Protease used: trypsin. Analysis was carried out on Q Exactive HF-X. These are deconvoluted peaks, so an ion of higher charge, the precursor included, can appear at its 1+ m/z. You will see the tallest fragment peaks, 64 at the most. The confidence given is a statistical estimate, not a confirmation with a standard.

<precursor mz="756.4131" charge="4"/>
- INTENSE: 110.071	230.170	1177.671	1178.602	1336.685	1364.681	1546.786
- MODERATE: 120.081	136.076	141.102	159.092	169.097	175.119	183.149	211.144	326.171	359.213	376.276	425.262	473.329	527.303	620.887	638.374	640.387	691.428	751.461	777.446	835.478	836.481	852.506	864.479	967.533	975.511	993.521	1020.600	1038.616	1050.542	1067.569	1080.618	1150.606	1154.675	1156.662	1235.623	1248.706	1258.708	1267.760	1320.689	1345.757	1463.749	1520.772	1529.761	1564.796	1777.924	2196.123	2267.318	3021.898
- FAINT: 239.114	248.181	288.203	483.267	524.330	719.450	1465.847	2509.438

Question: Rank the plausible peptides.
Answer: (+229.16)-EPAIHSEGQWVTLPAPLDTINVHLR (0.99)

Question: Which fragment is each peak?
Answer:
ion	m/z
b9	1178.602
b12-H2O	1546.786
b10	1364.681
y10	1177.671
imm. H	110.071
a10	1336.685
cleaved tag	230.170
y8	967.533
y12	1345.757
a9	1150.606
y7	852.506
b4	640.387
b8	1050.542
b5	777.446
b11	1463.749
b12	1564.796
int LP-CO	183.149
imm. W	159.092
y5	638.374
y1	175.119
int PLD	326.171
y9	1080.618
b7	993.521
b1	359.213
int LP	211.144
int PA	169.097
b6	864.479
int PA-CO	141.102
a6	836.481
y7-NH3	835.478
y3	425.262
y6	751.461
b7-H2O	975.511
b3	527.303
y11	1248.706
y4	524.330
y2	288.203

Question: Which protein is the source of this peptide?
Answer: Lysosomal alpha-glucosidase (GAA, P10253), residues 795 to 819.

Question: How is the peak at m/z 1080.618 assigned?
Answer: m/z 1080.618 corresponds to y9, i.e. the last 9 residues (LDTINVHLR), charge 1+.

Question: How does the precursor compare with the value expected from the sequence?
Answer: The theoretical m/z is 756.4133, which gives an error of -0.2 ppm.

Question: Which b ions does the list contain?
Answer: b1, b3, b4, b5, b6, b7, b8, b9, b10, b11 and b12.